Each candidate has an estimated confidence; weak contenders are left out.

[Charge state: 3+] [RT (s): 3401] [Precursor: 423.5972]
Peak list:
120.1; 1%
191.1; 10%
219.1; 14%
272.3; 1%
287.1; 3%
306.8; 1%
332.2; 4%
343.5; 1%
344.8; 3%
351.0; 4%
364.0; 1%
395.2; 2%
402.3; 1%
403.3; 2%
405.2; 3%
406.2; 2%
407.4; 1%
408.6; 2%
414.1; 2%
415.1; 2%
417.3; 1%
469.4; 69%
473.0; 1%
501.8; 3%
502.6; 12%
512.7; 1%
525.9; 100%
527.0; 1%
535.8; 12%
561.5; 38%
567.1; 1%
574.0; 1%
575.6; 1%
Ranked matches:
1. FALPLDRIPVK (99%)
Molecular formula: C61H101N15O14
Precursor error: +3.6 ppm
Explained intensity: 79%
Cleavages seen: 3 of 10
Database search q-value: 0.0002
Measured neutral mass: 1267.770 Da
Fragment ions:
525.9  y9²⁺
469.4  y8²⁺
561.5  y10²⁺
219.1  b2
191.1  a2
332.2  b3
351.0  y9³⁺

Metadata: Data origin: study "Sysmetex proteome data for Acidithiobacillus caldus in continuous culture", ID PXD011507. The sample was sourced from Acidithiobacillus caldus. Sample conditions: strain: DSM 8584; genome: GCF_000175575.2; setting: axenic continuous culture, 38 °C; medium: Mackintosh basal salt medium with 5 mM potassium tetrathionate, pH 2.0. Protein cleavage by trypsin. The instrument in this experiment was LTQ Orbitrap Elite; ions were fragmented by CID. Low-resolution MS/MS; allow 0.5 m/z on fragment masses.